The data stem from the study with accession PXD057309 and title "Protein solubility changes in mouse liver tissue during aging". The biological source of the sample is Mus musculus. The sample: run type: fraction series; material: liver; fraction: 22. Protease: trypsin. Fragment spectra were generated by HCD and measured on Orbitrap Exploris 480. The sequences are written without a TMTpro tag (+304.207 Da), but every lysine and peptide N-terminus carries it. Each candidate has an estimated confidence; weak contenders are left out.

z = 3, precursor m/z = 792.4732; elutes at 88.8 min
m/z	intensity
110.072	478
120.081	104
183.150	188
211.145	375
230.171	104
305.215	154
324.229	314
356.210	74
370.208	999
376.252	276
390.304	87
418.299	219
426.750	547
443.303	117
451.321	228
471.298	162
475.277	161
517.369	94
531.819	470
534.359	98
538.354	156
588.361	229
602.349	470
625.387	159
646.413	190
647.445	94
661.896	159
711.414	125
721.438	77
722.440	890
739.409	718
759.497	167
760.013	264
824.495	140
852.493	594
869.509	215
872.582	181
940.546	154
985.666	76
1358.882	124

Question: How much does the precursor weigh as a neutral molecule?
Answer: Take the m/z, subtract 1.00728, multiply what remains by 3, and you get 2374.398 Da.

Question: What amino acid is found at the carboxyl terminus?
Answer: Lysine, i.e. K.

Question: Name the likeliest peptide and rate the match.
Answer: APEHIPLLFIAFPSSK - very strong, 99%

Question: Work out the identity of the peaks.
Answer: b4 2+ 370.208, y4 722.440, b4 739.409, b5 852.493, b5 2+ 426.750, Imm-H 110.072, b7 2+ 531.819, b3 602.349, IP internal 211.145, IPL internal 324.229, b1 376.252, b8 2+ 588.361, y1 451.321, y5 869.509, IP-CO internal 183.150, PLLF internal 471.298, b6 2+ 475.277, y3 625.387, b9 2+ 661.896, y2 538.354, y6 940.546, whole tag 305.215, a5 824.495, a4 711.414, Imm-F 120.081
Apparently also in the isolation window: IVEILLM(ox)K, charge 2, m/z 792.01; its peaks: b2 517.369, b3 646.413, b4 759.497, b5 872.582, b6 985.666